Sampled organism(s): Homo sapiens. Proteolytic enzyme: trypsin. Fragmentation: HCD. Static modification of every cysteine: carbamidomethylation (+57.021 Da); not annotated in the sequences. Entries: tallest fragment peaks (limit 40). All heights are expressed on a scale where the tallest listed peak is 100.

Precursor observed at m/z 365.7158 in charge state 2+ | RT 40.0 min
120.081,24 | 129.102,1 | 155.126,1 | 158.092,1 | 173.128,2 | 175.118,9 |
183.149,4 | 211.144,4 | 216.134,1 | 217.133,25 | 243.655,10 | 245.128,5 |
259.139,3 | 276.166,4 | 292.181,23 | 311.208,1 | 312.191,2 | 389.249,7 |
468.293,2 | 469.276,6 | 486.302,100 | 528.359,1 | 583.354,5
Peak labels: 175.118 (y1 +R), 276.166 (y2 +T), 389.249 (y3 +L), 486.302 (y4 +P), 243.655 (y4^2), 583.354 (y5 +P), 292.181 (y5^2), 245.128 (b2 +FP), 158.092 (y1-NH3), 259.139 (y2-NH3), 468.293 (y4-H2O), 469.276 (y4-NH3), 217.133 (a2), 183.149 (int. PL-CO), 211.144 (int. PL), 312.191 (int. PLT), 120.081 (imm. F)
Likeliest peptide: FPPLTR 99%
Modified residues: none
Error: -0.4 ppm
Share of listed intensity explained: 97%
From protein: AMMECR1-like protein (AMMECR1L, Q6DCA0)
Protein's organism: Homo sapiens
Residues the ladder does not order: none